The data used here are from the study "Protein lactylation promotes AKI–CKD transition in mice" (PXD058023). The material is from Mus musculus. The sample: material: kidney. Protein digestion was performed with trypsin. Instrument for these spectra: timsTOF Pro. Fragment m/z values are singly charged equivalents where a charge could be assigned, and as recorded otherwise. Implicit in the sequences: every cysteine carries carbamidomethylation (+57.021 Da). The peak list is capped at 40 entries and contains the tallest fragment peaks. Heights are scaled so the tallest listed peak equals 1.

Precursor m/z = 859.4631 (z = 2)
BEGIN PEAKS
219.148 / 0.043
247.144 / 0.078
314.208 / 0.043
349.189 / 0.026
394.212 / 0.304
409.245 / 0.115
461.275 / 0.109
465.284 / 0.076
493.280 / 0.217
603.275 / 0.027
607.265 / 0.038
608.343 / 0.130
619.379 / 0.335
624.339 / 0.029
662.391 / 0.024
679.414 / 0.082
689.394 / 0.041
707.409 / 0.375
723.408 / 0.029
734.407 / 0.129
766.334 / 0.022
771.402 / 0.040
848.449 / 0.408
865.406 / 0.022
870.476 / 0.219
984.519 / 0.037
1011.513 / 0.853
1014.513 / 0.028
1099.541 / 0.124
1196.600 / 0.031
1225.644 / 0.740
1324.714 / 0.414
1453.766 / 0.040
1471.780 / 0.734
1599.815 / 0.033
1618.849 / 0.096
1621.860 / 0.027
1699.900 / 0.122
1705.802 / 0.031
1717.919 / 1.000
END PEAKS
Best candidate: VFFVK(+86.04)YNDPIYVK
ID confidence: strong, 90%
Elemental formula: C86H124N16O21; Explained intensity: 94%; Cleavages seen: 10 of 12; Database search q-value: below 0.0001; Precursor neutral mass: 1716.912 Da; Order taken from the database: Y11-K13
Assigned peaks:
BEGIN PEAKS
219.148 / 0.043 (a2)
247.144 / 0.078 (b2)
314.208 / 0.043 (int. VK(+86.04))
349.189 / 0.026 (?)
394.212 / 0.304 (b3)
409.245 / 0.115 (y3)
461.275 / 0.109 (int. FVK(+86.04))
465.284 / 0.076 (a4)
493.280 / 0.217 (b4)
603.275 / 0.027 (?)
607.265 / 0.038 (?)
608.343 / 0.130 (int. FFVK(+86.04))
619.379 / 0.335 (y5)
624.339 / 0.029 (int. FVK(+86.04)Y)
662.391 / 0.024 (?)
679.414 / 0.082 (a5)
689.394 / 0.041 (b5-H2O)
707.409 / 0.375 (b5)
723.408 / 0.029 (?)
734.407 / 0.129 (y6)
766.334 / 0.022 (?)
771.402 / 0.040 (?)
848.449 / 0.408 (y7)
865.406 / 0.022 (?)
870.476 / 0.219 (b6)
984.519 / 0.037 (b7)
1011.513 / 0.853 (y8)
1014.513 / 0.028 (?)
1099.541 / 0.124 (b8)
1196.600 / 0.031 (b9)
1225.644 / 0.740 (y9)
1324.714 / 0.414 (y10)
1453.766 / 0.040 (y11-H2O)
1471.780 / 0.734 (y11)
1599.815 / 0.033 (?)
1618.849 / 0.096 (y12)
1621.860 / 0.027 (?)
1699.900 / 0.122 (?)
1705.802 / 0.031 (?)
1717.919 / 1.000 (prec)
END PEAKS